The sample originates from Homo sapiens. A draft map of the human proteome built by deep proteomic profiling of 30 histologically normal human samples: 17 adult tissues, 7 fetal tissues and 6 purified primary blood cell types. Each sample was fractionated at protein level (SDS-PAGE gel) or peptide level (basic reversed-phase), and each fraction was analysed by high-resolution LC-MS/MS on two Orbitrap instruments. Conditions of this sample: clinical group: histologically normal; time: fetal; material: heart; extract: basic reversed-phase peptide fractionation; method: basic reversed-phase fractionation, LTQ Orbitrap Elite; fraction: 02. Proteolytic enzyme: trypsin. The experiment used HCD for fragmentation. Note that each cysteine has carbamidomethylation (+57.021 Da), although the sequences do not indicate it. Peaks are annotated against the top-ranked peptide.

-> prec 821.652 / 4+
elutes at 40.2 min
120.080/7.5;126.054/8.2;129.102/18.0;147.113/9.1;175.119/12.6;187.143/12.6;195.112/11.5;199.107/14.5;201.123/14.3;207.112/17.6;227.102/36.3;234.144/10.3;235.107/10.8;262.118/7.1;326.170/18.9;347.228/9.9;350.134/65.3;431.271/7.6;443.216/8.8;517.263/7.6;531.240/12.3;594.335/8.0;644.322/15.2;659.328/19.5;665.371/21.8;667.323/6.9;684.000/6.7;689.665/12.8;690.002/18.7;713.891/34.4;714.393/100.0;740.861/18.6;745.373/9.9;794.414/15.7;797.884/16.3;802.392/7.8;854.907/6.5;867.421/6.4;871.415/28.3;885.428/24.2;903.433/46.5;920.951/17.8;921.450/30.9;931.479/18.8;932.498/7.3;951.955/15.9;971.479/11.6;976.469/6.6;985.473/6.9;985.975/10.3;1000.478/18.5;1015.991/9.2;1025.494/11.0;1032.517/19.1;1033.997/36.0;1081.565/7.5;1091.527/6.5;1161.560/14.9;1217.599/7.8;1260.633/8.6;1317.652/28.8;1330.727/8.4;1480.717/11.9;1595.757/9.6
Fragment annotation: F immonium = 120.080; y1+ = 175.119; PE-CO internal = 199.107; LS internal = 201.123; AY-CO internal = 207.112; PE internal = 227.102; AY internal = 235.107; FN internal = 262.118; PEV internal = 326.170; y3+ = 431.271; b9-H2O++ = 443.216; b5+ = 531.240; y4+ = 594.335; b6+ = 644.322; y11++ = 659.328; y5+ = 665.371; y17+++ = 689.665; y17+++ isotope = 690.002; y12++ = 740.861; b7+ = 745.373; y6+ = 794.414; y13++ = 797.884; b8+ = 802.392; y14++ = 871.415; b9-H2O+ = 885.428; b9+ = 903.433; y15++ = 920.951; y15++ isotope = 921.450; y7+ = 931.479; y16-H2O++ = 976.469; y16++ = 985.473; y16++ isotope = 985.975; y17-NH3++ = 1025.494; y8+ = 1032.517; y17++ = 1033.997; y9+ = 1161.560; b12+ = 1217.599; y10+ = 1260.633; y11+ = 1317.652; y12+ = 1480.717
Top hit: ATDKDITGTLSNPEVFNYGVETHEAYKQR
Confidence in the match: 99%
Formula: C143H219N39O50
Calculated monoisotopic mass: 3282.5793 Da
Matched intensity: 62%
Species: Homo sapiens
Observed mass: 3282.579 Da
Order not shown by the fragments: A1-D5, L10-N12, K27-Q28